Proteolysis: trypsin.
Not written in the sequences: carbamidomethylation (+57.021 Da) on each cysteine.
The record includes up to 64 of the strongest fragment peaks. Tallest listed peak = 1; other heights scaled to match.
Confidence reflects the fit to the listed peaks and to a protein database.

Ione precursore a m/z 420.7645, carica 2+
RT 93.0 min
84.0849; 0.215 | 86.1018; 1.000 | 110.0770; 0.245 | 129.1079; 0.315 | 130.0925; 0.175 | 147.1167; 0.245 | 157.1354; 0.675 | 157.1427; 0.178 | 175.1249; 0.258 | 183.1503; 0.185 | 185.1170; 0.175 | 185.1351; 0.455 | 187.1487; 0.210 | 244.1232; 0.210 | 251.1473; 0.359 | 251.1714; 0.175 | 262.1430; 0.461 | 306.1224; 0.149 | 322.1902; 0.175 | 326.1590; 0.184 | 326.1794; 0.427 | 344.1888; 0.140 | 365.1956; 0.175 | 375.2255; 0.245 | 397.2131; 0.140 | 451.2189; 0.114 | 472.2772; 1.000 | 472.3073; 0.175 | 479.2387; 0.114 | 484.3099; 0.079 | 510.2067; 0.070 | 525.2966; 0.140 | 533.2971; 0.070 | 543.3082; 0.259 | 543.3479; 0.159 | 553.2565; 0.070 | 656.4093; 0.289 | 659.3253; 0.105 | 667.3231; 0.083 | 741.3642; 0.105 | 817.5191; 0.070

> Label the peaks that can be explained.
157.14 a2
262.14 y2
375.23 y3
397.21 APLD internal
472.28 y4
525.30 y5-H2O
543.31 y5
656.41 y6

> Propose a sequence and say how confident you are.
ALIAPLDK
Confidence: very high, 99%
Alternative assignments: n/a

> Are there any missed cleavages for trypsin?
Zero.

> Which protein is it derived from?
Flagellar hook-associated protein 2 (fliD, P96786, Helicobacter pylori), residues 31 to 38.

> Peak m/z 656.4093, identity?
At m/z 656.4093: y6, corresponding to the last 6 residues (IAPLDK), charge 1+.

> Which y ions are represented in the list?
y2, y3, y4, y5 and y6.